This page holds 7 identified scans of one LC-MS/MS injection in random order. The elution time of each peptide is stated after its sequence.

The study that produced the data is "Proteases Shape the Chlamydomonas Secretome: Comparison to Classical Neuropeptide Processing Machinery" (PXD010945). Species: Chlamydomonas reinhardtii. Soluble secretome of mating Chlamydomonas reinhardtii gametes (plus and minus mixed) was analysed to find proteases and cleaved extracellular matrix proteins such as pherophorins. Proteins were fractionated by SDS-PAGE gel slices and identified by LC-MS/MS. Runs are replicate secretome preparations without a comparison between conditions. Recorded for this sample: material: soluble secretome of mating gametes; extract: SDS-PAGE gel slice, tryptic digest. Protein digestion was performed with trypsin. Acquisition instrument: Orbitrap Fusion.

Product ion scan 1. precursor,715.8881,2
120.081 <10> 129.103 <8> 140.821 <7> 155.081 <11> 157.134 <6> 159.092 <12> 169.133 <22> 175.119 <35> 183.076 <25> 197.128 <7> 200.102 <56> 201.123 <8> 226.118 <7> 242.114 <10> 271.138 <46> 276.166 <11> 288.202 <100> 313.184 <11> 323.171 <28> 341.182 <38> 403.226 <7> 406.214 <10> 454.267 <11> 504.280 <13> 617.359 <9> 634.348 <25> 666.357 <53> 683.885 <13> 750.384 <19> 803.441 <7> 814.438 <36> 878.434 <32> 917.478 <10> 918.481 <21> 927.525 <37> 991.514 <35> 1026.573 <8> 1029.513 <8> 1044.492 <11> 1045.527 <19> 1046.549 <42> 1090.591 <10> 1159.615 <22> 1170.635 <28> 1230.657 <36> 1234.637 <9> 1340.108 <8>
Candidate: VPGSVIQM(ox)VTDLR
Certainty: firm, 99%
Matched peaks:
155.08  int(PG)
169.13  a2
175.12  y1
197.13  b2
201.12  int(VT)
242.11  int(PGS)
288.20  y2
313.18  a4
323.17  b4-H2O
341.18  b4
403.23  y3
454.27  int(PGSVI)
504.28  y4
634.35  y12-CH4SO^2+
666.36  y12^2+
683.89  parent-CH4SO^2+
750.38  y6
814.44  y7-CH4SO
878.43  y7
927.53  y8-CH4SO
991.51  y8
1090.59  y9
1159.62  y10-H2O
1234.64  y11
Elution time: 97.0 minutes

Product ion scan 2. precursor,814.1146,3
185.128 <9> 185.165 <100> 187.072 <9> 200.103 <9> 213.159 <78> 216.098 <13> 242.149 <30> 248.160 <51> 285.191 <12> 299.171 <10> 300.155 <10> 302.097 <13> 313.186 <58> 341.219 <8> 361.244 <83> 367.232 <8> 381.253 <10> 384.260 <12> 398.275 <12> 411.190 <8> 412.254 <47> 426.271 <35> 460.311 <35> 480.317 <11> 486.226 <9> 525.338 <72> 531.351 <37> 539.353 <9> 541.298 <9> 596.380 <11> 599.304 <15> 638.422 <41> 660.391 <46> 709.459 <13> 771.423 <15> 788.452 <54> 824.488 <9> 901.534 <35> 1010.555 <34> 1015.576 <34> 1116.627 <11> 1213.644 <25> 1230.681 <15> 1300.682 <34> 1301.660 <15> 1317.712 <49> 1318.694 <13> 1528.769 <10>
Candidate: VLAGALLADADLSNTNLQEAVLTK
Certainty: firm, 99%
Matched peaks:
185.13  int(LA)
185.17  a2
187.07  int(AD)
200.10  int(AGA)
213.16  b2
216.10  int(NT)
242.15  int(LQ)
248.16  y2
300.16  int(LAD)
302.10  int(DAD)
313.19  int(LAGA)
341.22  b4
361.24  y3
384.26  a5
412.25  b5
460.31  y4
525.34  b6
531.35  y5
638.42  b7
660.39  y6
709.46  b8
771.42  y7-NH3
788.45  y7
824.49  b9
901.53  y8
1010.56  b11
1015.58  y9
1116.63  y10
1213.64  y11-NH3
1300.68  y12-NH3
1528.77  y14-NH3
Elution time: 131.2 minutes

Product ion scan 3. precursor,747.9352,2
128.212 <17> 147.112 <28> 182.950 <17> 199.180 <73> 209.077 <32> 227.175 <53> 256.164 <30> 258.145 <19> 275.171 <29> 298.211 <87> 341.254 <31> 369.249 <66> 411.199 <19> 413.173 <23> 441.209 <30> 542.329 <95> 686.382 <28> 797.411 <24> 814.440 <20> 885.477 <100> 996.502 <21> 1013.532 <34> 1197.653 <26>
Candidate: LLAALQAQGSPAVQK
Certainty: firm, 99%
Matched peaks:
147.11  y1
199.18  a2
227.18  b2
256.16  int(LAA)
258.15  y2-NH3
275.17  y2
298.21  b3
341.25  a4
369.25  b4
542.33  y5
686.38  y7
797.41  y8-NH3
814.44  y8
885.48  y9
996.50  y10-NH3
1013.53  y10
1197.65  y12
Elution time: 72.0 minutes

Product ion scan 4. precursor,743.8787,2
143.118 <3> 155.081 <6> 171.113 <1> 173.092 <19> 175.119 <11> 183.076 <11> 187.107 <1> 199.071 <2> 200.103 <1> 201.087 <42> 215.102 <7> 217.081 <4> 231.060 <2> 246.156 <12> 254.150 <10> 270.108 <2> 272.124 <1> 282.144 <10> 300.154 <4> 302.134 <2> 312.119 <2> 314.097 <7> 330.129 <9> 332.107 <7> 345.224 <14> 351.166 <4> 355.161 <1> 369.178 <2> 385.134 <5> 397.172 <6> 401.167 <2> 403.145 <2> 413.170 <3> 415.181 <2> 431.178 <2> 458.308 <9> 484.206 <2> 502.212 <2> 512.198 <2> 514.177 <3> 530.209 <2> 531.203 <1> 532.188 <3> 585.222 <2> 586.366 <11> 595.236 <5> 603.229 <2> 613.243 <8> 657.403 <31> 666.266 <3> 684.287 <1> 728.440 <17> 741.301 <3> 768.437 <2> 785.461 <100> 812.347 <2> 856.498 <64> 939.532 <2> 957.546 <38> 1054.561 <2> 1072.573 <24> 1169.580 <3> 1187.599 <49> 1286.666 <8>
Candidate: EAVDDTAGAAQIVAR
Certainty: firm, 99%
Matched peaks:
143.12  int(AV-CO)
171.11  int(AV)
173.09  a2
175.12  y1
183.08  b2-H2O
187.11  int(VD-CO)
199.07  int(DT-H2O)
200.10  int(AQ)
201.09  b2
215.10  int(VD)
217.08  int(DT)
231.06  int(DD)
246.16  y2
282.14  b3-H2O
300.15  b3
314.10  int(DDT-H2O)
330.13  int(VDD)
332.11  int(DDT)
345.22  y3
397.17  b4-H2O
401.17  int(AVDD)
403.15  int(DDTA)
415.18  b4
431.18  int(VDDT)
458.31  y4
502.21  a5
512.20  b5-H2O
530.21  b5
586.37  y5
613.24  b6-H2O
657.40  y6
684.29  b7-H2O
728.44  y7
741.30  b8-H2O
768.44  y8-NH3
785.46  y8
812.35  b9-H2O
856.50  y9
939.53  y10-H2O
957.55  y10
1054.56  y11-H2O
1072.57  y11
1169.58  y12-H2O
1187.60  y12
1286.67  y13
Elution time: 63.4 minutes

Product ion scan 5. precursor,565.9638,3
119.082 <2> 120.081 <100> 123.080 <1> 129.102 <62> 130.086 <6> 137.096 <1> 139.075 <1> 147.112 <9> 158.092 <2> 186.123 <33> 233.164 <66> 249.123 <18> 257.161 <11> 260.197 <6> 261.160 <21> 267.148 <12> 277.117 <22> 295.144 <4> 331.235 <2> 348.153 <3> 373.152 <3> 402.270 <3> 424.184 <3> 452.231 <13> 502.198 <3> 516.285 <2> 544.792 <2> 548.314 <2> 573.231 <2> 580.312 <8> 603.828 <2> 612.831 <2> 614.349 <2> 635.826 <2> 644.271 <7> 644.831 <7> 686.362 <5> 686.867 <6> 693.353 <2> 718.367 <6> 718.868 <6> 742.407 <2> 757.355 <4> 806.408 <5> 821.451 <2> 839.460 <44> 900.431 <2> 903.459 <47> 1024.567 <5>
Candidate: LFFEAGKPGAM(ox)EAALK
Certainty: firm, 99%
Matched peaks:
120.08  imm(F)
129.10  y1-H2O
130.09  y1-NH3
147.11  y1
186.12  int(GK)
233.16  a2
249.12  int(FE-CO)
257.16  int(AGK)
260.20  y2
261.16  b2
267.15  int(FF-CO)
277.12  int(FE)
295.14  int(FF)
331.24  y3
348.15  int(FEA)
373.15  int(PGAM(ox))
402.27  y4
424.18  int(FFE)
452.23  y9^2+
502.20  int(PGAM(ox)E)
516.29  y10^2+
544.79  y11^2+
548.31  y12-CH4SO^2+
573.23  int(PGAM(ox)EA)
580.31  y12^2+
612.83  y13-CH4SO^2+
614.35  y6-CH4SO
635.83  y13-H2O^2+
644.83  y13^2+
686.36  y14-CH4SO^2+
686.87  y14-CH4SO^2+ iso1
718.37  y14^2+
718.87  y14^2+ iso1
742.41  y8-CH4SO
806.41  y8
839.46  y9-CH4SO
903.46  y9
Elution time: 81.5 minutes

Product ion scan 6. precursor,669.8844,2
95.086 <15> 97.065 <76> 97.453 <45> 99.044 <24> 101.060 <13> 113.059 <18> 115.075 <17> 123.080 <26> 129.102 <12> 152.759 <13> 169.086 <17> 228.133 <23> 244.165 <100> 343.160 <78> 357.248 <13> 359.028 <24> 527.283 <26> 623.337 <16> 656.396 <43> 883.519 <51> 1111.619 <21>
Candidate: INDLNLADLLPK
Certainty: firm, 99%
Matched peaks:
129.10  y1-H2O
228.13  b2
244.17  y2
343.16  b3
357.25  y3
656.40  y6
883.52  y8
Elution time: 129.1 minutes

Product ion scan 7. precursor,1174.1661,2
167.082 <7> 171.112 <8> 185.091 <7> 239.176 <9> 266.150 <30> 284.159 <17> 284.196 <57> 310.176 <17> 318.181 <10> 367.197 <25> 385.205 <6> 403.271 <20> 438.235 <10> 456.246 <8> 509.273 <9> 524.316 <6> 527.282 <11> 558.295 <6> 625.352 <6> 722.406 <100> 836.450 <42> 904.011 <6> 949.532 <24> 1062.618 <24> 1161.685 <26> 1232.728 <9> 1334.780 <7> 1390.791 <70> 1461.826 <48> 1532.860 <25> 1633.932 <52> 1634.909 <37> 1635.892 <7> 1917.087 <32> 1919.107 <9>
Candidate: LGLFPSVTAAGTAVLLNPTLTYK
Certainty: firm, 99%
Matched peaks:
167.08  int(PS-H2O)
171.11  b2
185.09  int(PS)
266.15  int(PSV-H2O)
284.16  int(PSV)
284.20  b3
310.18  y2
318.18  int(GLF)
385.21  int(PSVT)
456.25  int(PSVTA)
527.28  int(PSVTAA)
625.35  y5
722.41  y6
836.45  y7
949.53  y8
1062.62  y9
1161.69  y10
1232.73  y11
1390.79  y13
1461.83  y14
1532.86  y15
1919.11  b20-H2O
Elution time: 151.3 minutes